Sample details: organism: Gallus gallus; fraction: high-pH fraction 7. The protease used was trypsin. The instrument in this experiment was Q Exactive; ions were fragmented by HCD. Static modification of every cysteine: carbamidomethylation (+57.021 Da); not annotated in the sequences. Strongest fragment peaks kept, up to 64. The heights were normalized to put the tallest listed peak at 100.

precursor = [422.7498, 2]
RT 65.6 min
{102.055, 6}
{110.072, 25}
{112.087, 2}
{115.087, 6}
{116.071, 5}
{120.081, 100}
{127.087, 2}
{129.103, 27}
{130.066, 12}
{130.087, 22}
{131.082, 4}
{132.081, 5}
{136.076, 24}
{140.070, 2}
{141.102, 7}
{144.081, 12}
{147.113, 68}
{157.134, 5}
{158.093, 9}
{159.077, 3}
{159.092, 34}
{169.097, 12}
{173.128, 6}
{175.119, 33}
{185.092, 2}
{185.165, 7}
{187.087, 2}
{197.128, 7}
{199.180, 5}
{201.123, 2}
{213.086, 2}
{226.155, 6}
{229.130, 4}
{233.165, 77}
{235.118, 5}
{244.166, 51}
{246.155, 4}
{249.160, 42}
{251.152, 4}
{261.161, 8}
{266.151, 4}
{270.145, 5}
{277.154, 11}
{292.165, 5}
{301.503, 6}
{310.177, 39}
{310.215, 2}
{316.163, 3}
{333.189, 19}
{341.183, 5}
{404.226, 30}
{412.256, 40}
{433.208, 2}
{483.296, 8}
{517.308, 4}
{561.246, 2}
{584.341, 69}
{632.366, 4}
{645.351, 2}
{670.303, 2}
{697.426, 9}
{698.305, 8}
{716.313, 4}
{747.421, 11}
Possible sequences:
1. FITAPAPK	0.99
Modifications: none
Molecular formula: C41H65N9O10
Calculated monoisotopic mass: 843.4854 Da
Bond coverage: 6 of 7
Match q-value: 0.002
Source protein: tRNA (guanine(27)-N(2))-dimethyltransferase (TRMT1L, A0A8V0ZPD7)
Position in protein: 211-218
Species: Gallus gallus
Measured neutral mass: 843.485 Da
Order taken from the database: P5-A6
Interpreted peaks:
{102.055, 6} <?>
{110.072, 25} <?>
{112.087, 2} <?>
{115.087, 6} <?>
{116.071, 5} <?>
{120.081, 100} <imm. F>
{127.087, 2} <?>
{129.103, 27} <y1-H2O>
{130.066, 12} <?>
{130.087, 22} <y1-NH3>
{131.082, 4} <?>
{132.081, 5} <?>
{136.076, 24} <?>
{140.070, 2} <?>
{141.102, 7} <internal AP-CO>
{144.081, 12} <?>
{147.113, 68} <y1>
{157.134, 5} <?>
{158.093, 9} <?>
{159.077, 3} <?>
{159.092, 34} <?>
{169.097, 12} <internal AP>
{173.128, 6} <?>
{175.119, 33} <?>
{185.092, 2} <?>
{185.165, 7} <?>
{187.087, 2} <?>
{197.128, 7} <?>
{199.180, 5} <?>
{201.123, 2} <?>
{213.086, 2} <?>
{226.155, 6} <y2-H2O>
{229.130, 4} <?>
{233.165, 77} <a2>
{235.118, 5} <?>
{244.166, 51} <y2>
{246.155, 4} <?>
{249.160, 42} <?>
{251.152, 4} <?>
{261.161, 8} <b2>
{266.151, 4} <internal PAP>
{270.145, 5} <internal TAP>
{277.154, 11} <?>
{292.165, 5} <?>
{301.503, 6} <?>
{310.177, 39} <?>
{310.215, 2} <?>
{316.163, 3} <?>
{333.189, 19} <?>
{341.183, 5} <internal TAPA>
{404.226, 30} <?>
{412.256, 40} <y4>
{433.208, 2} <?>
{483.296, 8} <y5>
{517.308, 4} <?>
{561.246, 2} <?>
{584.341, 69} <y6>
{632.366, 4} <?>
{645.351, 2} <?>
{670.303, 2} <?>
{697.426, 9} <y7>
{698.305, 8} <?>
{716.313, 4} <?>
{747.421, 11} <?>